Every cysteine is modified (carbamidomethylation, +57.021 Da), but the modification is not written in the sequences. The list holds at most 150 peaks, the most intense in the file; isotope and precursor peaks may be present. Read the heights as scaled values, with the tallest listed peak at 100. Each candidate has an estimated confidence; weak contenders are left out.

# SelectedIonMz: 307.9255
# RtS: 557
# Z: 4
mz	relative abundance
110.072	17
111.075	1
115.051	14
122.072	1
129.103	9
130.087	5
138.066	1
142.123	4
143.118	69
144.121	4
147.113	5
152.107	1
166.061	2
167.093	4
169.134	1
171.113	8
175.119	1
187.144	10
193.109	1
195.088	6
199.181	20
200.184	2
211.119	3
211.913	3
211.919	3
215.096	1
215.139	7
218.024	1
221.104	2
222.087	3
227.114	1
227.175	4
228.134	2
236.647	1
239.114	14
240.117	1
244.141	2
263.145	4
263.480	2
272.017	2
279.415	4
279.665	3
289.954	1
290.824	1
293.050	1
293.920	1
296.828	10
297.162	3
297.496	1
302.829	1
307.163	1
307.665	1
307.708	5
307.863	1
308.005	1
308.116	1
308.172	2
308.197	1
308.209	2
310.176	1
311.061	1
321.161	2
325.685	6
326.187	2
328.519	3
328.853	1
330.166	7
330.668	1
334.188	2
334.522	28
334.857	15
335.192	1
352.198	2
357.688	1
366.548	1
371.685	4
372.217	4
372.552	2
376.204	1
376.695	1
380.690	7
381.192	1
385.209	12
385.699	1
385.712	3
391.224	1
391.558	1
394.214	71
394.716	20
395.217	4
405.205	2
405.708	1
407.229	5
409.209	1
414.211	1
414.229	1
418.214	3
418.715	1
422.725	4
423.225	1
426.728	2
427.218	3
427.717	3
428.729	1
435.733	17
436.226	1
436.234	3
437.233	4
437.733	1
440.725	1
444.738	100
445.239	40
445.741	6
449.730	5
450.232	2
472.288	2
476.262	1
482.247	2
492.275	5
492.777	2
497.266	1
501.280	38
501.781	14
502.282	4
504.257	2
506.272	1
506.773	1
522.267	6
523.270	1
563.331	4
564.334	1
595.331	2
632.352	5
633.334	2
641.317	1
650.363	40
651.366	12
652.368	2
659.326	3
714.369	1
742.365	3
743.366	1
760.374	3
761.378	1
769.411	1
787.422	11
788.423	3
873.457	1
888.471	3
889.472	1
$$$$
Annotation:
147.11 → y(1) +K
310.18 → y(2) +Y
407.23 → y(3) +P
563.33 → y(4) +R
650.36 → y(5) +S
325.69 → y(5)++
787.42 → y(6) +H
394.21 → y(6)++
263.15 → y(6)+++
888.47 → y(7) +T
444.74 → y(7)++
296.83 → y(7)+++
501.28 → y(8)++ +I
334.52 → y(8)+++
372.22 → y(9)+++ +L
279.42 → y(9)++++
391.22 → y(10)+++ +G
115.05 → b(2) +GG
228.13 → b(3) +L
129.10 → y(1)-H2O
130.09 → y(1)-NH3
632.35 → y(5)-H2O
633.33 → y(5)-NH3
769.41 → y(6)-H2O
385.21 → y(6)-H2O++
385.70 → y(6)-NH3++
435.73 → y(7)-H2O++
436.23 → y(7)-NH3++
492.28 → y(8)-H2O++
143.12 → internal-GL-CO
171.11 → internal-GL
187.14 → internal-IT-CO
199.18 → internal-LI-CO
211.12 → internal-TH-CO
215.14 → internal-IT
221.10 → internal-TH-H2O
227.18 → internal-LI
239.11 → internal-TH
244.14 → internal-SR
334.19 → internal-ITH-H2O
352.20 → internal-ITH
482.25 → internal-THSR
504.26 → internal-SRPY
110.07 → immonium H
111.08 → immonium H M+1
144.12 → internal-GL-CO M+1
200.18 → internal-LI-CO M+1
240.12 → internal-TH M+1
263.48 → y(6)+++ M+1
279.67 → y(9)++++ M+1
297.16 → y(7)+++ M+1
297.50 → y(7)+++ M+2
326.19 → y(5)++ M+1
334.86 → y(8)+++ M+1
335.19 → y(8)+++ M+2
372.55 → y(9)+++ M+1
385.71 → y(6)-H2O++ M+1
391.56 → y(10)+++ M+1
394.72 → y(6)++ M+1
395.22 → y(6)++ M+2
436.23 → y(7)-H2O++ M+1
445.24 → y(7)++ M+1
445.74 → y(7)++ M+2
492.78 → y(8)-H2O++ M+1
501.78 → y(8)++ M+1
502.28 → y(8)++ M+2
564.33 → y(4) M+1
651.37 → y(5) M+1
652.37 → y(5) M+2
788.42 → y(6) M+1
889.47 → y(7) M+1
Top candidate: GGLITHSRPYK
Confidence: 0.99
Modified residues: none
Calculated mass: 1227.6724 Da
Error: +0.4 ppm
Share of listed intensity explained: 83%
Backbone bonds with an ion: 10 of 10

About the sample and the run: Source species: Homo sapiens. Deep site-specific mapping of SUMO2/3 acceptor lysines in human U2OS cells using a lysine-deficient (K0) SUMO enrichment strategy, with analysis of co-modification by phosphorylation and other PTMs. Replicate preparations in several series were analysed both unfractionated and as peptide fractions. Conditions of this sample: strain: U2OS; material: cells; method: Q Exactive HF; fraction: F6. Peptides were generated by digestion with trypsin. Ions fragmented via HCD.